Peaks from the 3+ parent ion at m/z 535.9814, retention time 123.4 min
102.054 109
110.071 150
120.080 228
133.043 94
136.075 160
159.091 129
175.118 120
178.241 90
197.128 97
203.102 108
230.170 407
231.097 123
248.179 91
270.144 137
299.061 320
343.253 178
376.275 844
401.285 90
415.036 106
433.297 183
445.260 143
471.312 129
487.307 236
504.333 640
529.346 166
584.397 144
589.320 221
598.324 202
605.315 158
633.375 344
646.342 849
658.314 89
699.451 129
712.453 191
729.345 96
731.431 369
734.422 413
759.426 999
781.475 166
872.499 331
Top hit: [TMT6plex]-LMDGILTEQK[TMT6plex]
Estimated confidence: 99%
Mods: a TMT 6/10/11-plex tag on the N-terminus and a TMT 6/10/11-plex tag on K10
Error: +0.7 ppm
Matched intensity: 60%
Bond coverage: 8 of 9
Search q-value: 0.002
Organism: Felis catus
Fragment annotation: 102.054 -> E immonium | 203.102 -> int. TE-CO | 230.170 -> intact tag | 231.097 -> int. TE | 343.253 -> b(1) | 376.275 -> y(1) | 487.307 -> y(2)-NH3 | 504.333 -> y(2) | 589.320 -> b(3) | 633.375 -> y(3) | 646.342 -> b(4) | 731.431 -> a(5) | 734.422 -> y(4) | 759.426 -> b(5)

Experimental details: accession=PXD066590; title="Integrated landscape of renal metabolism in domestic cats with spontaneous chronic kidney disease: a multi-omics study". The specimen is from Felis catus. Conditions of this sample: material: kidney cortex. Digested with trypsin. Analysis was carried out on Orbitrap Fusion Lumos.